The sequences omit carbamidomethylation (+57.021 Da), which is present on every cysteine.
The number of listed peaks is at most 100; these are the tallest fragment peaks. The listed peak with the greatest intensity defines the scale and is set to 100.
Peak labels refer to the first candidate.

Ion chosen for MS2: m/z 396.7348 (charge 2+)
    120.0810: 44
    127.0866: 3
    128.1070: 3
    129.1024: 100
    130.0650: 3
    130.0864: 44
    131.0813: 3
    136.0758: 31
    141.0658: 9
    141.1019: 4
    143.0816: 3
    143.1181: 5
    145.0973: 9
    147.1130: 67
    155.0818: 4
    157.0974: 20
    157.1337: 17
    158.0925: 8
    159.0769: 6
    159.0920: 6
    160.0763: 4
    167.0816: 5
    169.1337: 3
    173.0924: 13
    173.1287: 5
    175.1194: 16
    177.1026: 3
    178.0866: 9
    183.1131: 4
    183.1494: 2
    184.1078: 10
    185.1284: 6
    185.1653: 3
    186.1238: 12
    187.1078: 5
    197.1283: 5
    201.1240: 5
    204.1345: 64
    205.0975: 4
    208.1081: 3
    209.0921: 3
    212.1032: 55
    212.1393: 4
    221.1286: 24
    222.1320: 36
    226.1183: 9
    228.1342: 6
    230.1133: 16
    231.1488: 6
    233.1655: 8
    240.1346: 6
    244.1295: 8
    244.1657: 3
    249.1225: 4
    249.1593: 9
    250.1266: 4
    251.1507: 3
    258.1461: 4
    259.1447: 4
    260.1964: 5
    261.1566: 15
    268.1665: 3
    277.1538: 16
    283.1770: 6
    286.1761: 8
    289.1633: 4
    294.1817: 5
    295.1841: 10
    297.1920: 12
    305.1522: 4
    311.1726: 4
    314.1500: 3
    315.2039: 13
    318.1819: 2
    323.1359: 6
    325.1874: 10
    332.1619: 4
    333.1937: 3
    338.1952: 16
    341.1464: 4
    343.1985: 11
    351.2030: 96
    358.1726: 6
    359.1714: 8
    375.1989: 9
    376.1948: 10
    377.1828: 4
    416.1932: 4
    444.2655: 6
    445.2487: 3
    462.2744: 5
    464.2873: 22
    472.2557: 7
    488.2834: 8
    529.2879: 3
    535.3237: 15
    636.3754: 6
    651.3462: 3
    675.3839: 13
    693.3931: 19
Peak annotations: {"120.0810": "imm F", "129.1024": "a2", "130.0864": "y1-NH3", "131.0813": "int GT-CO", "141.0658": "int GT-H2O", "145.0973": "int TA-CO", "147.1130": "y1", "155.0818": "int TA-H2O", "157.0974": "b2", "157.1337": "int AI-CO", "159.0769": "int GT", "173.0924": "int TA", "177.1026": "int FG-CO", "185.1284": "int AI", "186.1238": "y2-H2O", "187.1078": "y2-NH3", "204.1345": "y2", "205.0975": "int FG", "212.1032": "int GTA-H2O", "230.1133": "int GTA", "240.1346": "b3-H2O", "258.1461": "b3", "268.1665": "y5++", "286.1761": "int TAI", "311.1726": "b4-H2O", "318.1819": "int IFG", "333.1937": "y3-H2O", "338.1952": "y7-H2O++", "343.1985": "int GTAI", "351.2030": "y3", "464.2873": "y4", "535.3237": "y5", "636.3754": "y6", "675.3839": "y7-H2O", "693.3931": "y7"}
Possible sequences:
- VGTAIFGK [99%]
Calculated mass: 791.4541 Da
Intensity explained: 61%
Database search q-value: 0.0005
Source protein: Pyridoxal phosphate homeostasis protein (TDE_2315, Q73KA4)
Species: Treponema denticola
Neutral mass: 791.455 Da
Residues whose order the peaks leave open: none

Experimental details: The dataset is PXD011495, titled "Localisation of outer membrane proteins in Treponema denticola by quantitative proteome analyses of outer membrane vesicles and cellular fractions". Origin (species): Treponema denticola ATCC 35405. Protease used: trypsin. Tandem mass spectra were obtained on Q Exactive by means of HCD fragmentation.